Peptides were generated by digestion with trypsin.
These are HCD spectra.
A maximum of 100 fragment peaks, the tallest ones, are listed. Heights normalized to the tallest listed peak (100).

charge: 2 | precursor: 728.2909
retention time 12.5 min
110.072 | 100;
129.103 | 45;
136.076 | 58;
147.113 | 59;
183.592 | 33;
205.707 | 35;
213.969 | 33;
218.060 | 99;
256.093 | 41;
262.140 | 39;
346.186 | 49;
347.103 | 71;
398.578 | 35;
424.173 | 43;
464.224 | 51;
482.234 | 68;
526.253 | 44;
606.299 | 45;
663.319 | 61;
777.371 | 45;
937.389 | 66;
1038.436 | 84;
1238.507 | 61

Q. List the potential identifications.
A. GC(+57.02)EATC(+57.02)NGPYNGR (0.99)

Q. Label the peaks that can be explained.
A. 136.076 = immonium Y; 218.060 = b2; 346.186 = y3; 347.103 = b3; 606.299 = y5; 663.319 = y6; 777.371 = y7; 937.389 = y8; 1038.436 = y9; 1238.507 = y11

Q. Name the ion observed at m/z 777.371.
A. The ion observed at m/z 777.371 is y7. It represents the last 7 residues (NGPYNGR), charge 1+.